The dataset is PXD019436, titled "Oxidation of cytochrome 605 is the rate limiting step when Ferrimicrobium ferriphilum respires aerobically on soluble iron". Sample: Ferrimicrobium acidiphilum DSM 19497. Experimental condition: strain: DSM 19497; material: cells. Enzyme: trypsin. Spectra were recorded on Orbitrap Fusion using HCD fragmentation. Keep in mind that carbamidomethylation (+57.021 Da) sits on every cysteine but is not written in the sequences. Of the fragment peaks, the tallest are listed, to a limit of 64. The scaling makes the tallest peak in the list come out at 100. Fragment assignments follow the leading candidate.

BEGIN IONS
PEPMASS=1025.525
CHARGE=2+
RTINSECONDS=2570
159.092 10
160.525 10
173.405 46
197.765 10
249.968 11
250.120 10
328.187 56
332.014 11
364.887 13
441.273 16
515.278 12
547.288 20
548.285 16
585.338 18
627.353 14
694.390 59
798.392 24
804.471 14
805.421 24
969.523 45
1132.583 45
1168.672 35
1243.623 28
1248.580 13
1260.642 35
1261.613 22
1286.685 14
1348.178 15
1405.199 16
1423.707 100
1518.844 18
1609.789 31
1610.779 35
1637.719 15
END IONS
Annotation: y6+ 694.39, y8+ +FQ 969.52, y9+ +Y 1132.58, y10+ +Q 1260.64, y11+ +Y 1423.71, y12+ +W 1609.79, b3+ +LDV 328.19, b4+ +L 441.27, b5+ +W 627.35, y7-NH3+ 805.42, y10-NH3+ 1243.62, internal PAHLE 548.29, imm(W) 159.09
ID: LDVLWYQYFQPAHLEK
How sure: 90%
Modified residues: none
Calculated mass: 2049.0360 Da
Share of listed intensity explained: 56%
Backbone bonds with an ion: 7 of 15
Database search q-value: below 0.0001
Source protein: Superoxide dismutase [Ni] (sodN, A0A0D8FWJ3)
Residues: 142-157
Protein's organism: Ferrimicrobium acidiphilum
Precursor neutral mass: 2049.035 Da
Peptide ends: one end was not made by the enzyme